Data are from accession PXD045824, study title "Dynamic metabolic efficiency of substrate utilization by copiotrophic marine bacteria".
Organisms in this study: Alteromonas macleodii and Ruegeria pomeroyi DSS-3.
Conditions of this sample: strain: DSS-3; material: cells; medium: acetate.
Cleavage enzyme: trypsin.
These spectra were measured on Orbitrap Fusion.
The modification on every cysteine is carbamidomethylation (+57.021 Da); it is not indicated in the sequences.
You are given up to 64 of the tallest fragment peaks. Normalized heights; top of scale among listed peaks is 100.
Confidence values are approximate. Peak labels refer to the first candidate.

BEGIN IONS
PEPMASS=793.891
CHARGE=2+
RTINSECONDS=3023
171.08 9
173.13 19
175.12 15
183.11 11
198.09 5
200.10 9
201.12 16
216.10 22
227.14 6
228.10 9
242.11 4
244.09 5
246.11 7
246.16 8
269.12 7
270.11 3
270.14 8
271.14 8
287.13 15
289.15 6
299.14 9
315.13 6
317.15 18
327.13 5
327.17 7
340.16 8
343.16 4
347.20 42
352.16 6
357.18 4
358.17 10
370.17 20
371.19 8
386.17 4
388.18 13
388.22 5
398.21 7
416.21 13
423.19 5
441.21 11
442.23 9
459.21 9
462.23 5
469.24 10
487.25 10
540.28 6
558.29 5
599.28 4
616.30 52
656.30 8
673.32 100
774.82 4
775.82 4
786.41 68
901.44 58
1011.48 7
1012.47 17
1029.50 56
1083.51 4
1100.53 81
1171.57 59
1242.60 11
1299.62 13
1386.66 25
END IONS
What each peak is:
- y1, 175.12
- y2, 246.16
- y3, 347.20
- y4, 462.23
- y6, 616.30
- y7, 673.32
- y8, 786.41
- y9, 901.44
- y10, 1029.50
- y11, 1100.53
- y12, 1171.57
- y13, 1242.60
- y14, 1299.62
- y15, 1386.66
- b2, 201.12
- b5, 416.21
- b6, 487.25
- b7, 558.29
- y6-17, 599.28
- y7-17, 656.30
- y10-18, 1011.48
- y10-17, 1012.47
- y11-17, 1083.51
- b2-18, 183.11
- b3-18, 270.14
- b4-18, 327.17
- b5-18, 398.21
- b6-18, 469.24
- b7-18, 540.28
- a2, 173.13
- a5, 388.22
- internal SGA-18, 198.09
- internal AQ, 200.10
- internal SGA, 216.10
- internal TSG-18, 228.10
- internal QD, 244.09
- internal TSG, 246.11
- internal PGD, 270.11
- internal AAQ, 271.14
- internal SGAA, 287.13
- internal AQD, 315.13
- internal TSGA, 317.15
- internal GPGD, 327.13
- internal QDL, 357.18
- internal AAQD, 386.17
Matches:
1. VTSGAAAQDLGPGDTAR 99%
Modified residues: none
Theoretical neutral mass: 1585.7696 Da
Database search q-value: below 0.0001
Neutral mass: 1585.767 Da
Order not shown by the fragments: V1-T2, P12-G13